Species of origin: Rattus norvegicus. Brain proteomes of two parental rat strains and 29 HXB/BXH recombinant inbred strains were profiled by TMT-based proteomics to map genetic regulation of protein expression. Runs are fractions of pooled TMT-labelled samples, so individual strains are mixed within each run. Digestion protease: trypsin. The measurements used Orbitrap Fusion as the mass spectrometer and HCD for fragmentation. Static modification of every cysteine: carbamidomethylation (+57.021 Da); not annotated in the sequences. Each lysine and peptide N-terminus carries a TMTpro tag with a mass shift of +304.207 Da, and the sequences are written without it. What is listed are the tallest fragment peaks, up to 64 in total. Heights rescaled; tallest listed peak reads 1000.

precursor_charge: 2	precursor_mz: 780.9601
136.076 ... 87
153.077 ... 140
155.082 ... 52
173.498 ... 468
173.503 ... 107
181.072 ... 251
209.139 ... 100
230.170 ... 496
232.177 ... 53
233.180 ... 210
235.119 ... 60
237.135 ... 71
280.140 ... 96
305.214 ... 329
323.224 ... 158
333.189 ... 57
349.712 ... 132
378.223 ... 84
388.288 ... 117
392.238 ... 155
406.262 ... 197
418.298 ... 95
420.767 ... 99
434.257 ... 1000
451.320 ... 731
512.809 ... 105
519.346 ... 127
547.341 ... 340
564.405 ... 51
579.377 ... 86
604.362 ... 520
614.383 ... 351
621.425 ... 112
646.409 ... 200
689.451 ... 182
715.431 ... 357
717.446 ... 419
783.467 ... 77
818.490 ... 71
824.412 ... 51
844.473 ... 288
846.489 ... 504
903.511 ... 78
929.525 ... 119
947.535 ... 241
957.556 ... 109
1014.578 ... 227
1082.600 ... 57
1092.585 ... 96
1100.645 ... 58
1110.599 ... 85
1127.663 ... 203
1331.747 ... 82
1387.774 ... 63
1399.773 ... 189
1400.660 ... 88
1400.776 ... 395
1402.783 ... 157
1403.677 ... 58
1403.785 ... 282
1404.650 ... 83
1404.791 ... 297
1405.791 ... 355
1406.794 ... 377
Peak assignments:
| m/z | ion |
|---|---|
| 451.320 | y1 |
| 614.383 | y2 |
| 715.431 | y3 |
| 844.473 | y4 |
| 957.556 | y5 |
| 1014.578 | y6 |
| 1127.663 | y7 |
| 434.257 | b1 |
| 547.341 | b2 |
| 604.362 | b3 |
| 717.446 | b4 |
| 846.489 | b5 |
| 947.535 | b6 |
| 1110.599 | b7 |
| 929.525 | b6-H2O |
| 1092.585 | b7-H2O |
| 406.262 | a1 |
| 519.346 | a2 |
| 689.451 | a4 |
| 818.490 | a5 |
| 1082.600 | a7 |
| 136.076 | immonium Y |
| 305.214 | cleaved tag |
Peptide candidates:
  ELGLETYK, probability 60%
  ELGIETYK, probability 35%
Observed mass: 1559.906 Da